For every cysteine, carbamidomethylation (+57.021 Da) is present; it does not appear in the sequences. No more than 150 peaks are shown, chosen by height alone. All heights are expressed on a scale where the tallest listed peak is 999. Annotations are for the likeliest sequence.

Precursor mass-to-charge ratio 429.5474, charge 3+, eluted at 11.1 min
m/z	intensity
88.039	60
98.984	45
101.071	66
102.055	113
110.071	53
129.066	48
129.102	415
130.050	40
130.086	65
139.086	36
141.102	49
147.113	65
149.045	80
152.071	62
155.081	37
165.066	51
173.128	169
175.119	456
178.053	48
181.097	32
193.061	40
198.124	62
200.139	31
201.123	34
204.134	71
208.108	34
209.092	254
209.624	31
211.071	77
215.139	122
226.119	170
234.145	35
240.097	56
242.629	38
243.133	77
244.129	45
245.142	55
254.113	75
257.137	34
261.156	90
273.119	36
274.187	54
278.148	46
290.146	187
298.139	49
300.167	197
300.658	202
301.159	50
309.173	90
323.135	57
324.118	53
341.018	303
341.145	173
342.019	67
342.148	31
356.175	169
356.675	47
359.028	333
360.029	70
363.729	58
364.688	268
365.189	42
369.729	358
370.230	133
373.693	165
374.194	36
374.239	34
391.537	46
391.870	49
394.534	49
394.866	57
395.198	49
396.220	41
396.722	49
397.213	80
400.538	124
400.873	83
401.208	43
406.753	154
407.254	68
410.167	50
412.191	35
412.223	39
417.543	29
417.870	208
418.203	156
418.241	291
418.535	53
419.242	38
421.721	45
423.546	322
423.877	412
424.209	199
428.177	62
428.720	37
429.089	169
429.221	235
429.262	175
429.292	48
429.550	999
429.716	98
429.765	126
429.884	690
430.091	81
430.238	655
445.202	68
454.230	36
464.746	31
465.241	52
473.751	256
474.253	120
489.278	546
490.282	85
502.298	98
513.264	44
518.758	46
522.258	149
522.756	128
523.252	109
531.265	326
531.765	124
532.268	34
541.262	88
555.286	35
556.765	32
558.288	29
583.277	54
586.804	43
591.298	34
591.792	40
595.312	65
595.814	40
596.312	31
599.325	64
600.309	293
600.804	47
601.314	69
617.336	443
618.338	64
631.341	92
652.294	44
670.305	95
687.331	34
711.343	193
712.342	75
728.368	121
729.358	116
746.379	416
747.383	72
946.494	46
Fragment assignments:
175.12: y1 +R
290.15: y2 +D
418.24: y3 +K
209.62: y3^2
489.28: y4 +A
245.14: y4^2
617.34: y5 +Q
309.17: y5^2
746.38: y6 +E
373.69: y6^2
946.49: y8 +SI
473.75: y8^2
531.27: y9^2 +D
595.31: y10^2 +K
397.21: y10^3
226.12: b2 +N(-nh3)K
341.15: b3 +D
541.26: b5 +SI
670.31: b6 +E
556.77: b10^2
273.12: y2-NH3
599.33: y5-H2O
600.31: y5-NH3
300.17: y5-H2O^2
300.66: y5-NH3^2
728.37: y6-H2O
729.36: y6-NH3
364.69: y6-H2O^2
421.72: y7-NH3^2
464.75: y8-H2O^2
465.24: y8-NH3^2
522.26: y9-H2O^2
586.80: y10-NH3^2
208.11: b2-H2O
209.09: b2-NH3
323.14: b3-H2O
324.12: b3-NH3
410.17: b4-H2O
523.25: b5-H2O
652.29: b6-H2O
198.12: a2
513.26: a5
423.55: parent-H2O^3
423.88: parent-NH3^3
429.55: parent^3
173.13: int SI-CO
200.14: int AK
201.12: int SI
215.14: int IE-CO
243.13: int IE
244.13: int KD
88.04: imm(D)
101.07: imm(Q)
102.06: imm(E)
301.16: y5-NH3^2 iso1
342.15: b3 iso1
365.19: y6-H2O^2 iso1
374.19: y6^2 iso1
419.24: y3 iso1
424.21: parent-NH3^3 iso1
429.88: parent^3 iso1
474.25: y8^2 iso1
490.28: y4 iso1
522.76: y9-H2O^2 iso1
531.77: y9^2 iso1
532.27: y9^2 iso2
595.81: y10^2 iso1
596.31: y10^2 iso2
601.31: y5-NH3 iso1
618.34: y5 iso1
747.38: y6 iso1
Rank 1: N(-nh3)KDSIEQAKDR
ID confidence: 0.90
Backbone bonds with an ion: 9 of 10 | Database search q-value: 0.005 | Protein match: Chromosome condensation protein dpy-27 (dpy-27, P48996) | Location: 914-924 | Species: Caenorhabditis elegans

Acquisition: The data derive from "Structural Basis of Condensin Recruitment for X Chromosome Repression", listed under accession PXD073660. Sample from Caenorhabditis elegans. Sample conditions: treatment: BS3 cross-linking; dose: 0.5 mM BS3; extract: in-gel trypsin digest of cross-linked bands. Digest: trypsin. Note that the instrument was Orbitrap Ascend.